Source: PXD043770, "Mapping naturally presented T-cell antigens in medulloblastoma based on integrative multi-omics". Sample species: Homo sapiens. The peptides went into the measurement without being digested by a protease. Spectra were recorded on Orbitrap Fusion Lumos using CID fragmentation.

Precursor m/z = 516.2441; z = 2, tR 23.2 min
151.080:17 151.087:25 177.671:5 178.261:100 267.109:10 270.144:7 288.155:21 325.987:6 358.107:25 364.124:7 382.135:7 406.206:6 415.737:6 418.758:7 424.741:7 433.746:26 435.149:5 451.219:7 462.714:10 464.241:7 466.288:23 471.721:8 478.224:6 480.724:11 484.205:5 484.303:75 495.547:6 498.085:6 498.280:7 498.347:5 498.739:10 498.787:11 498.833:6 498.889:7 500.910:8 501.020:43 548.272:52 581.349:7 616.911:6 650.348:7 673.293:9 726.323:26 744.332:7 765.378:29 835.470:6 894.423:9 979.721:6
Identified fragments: 288.155 is y3, 650.348 is y6, 765.378 is y7, 894.423 is y8, 267.109 is b2, 382.135 is b3, 673.293 is b5, 744.332 is b6, 471.721 is b8++, 270.144 is y3-H2O, 364.124 is b3-H2O, 726.323 is b6-H2O, 462.714 is b8-H2O++
Sequence: HEDYKAPTA
Confidence: 99%
Formula: C45H66N12O16; Precursor error: +1.6 ppm; Share of listed intensity explained: 22%; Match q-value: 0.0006